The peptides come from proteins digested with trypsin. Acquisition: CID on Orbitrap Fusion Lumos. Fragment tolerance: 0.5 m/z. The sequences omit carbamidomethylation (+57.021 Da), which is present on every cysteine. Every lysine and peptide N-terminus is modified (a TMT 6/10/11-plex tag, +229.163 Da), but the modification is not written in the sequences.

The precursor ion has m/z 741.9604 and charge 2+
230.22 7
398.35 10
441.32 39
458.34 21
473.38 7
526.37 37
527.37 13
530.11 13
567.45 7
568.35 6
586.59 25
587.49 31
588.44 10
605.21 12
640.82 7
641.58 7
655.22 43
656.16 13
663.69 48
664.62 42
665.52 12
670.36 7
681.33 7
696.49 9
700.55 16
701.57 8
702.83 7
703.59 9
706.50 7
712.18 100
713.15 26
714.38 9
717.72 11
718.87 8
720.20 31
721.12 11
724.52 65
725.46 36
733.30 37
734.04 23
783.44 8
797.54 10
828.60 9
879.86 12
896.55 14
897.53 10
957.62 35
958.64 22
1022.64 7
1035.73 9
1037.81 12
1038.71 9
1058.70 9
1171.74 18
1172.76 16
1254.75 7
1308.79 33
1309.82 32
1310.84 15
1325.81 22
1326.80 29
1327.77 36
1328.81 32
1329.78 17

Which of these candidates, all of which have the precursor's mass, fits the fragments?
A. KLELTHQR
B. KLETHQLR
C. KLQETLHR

(C)

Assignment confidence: 99%
Peak annotations: y4+ at 526.37, y4+ M+1 at 527.37, b6++ at 586.59, b1+ at 587.49, b1+ M+1 at 588.44, y5+ at 655.22, y5+ M+1 at 656.16, b2+ at 700.55, b2+ M+1 at 701.57, precursor-H2O++ at 733.30, y6+ at 783.44, b3+ at 828.60, y7+ at 896.55, y7+ M+1 at 897.53, b4+ at 957.62, b4+ M+1 at 958.64, b5+ at 1058.70, b6+ at 1171.74, b6+ M+1 at 1172.76, b7+ at 1308.79, b7+ M+1 at 1309.82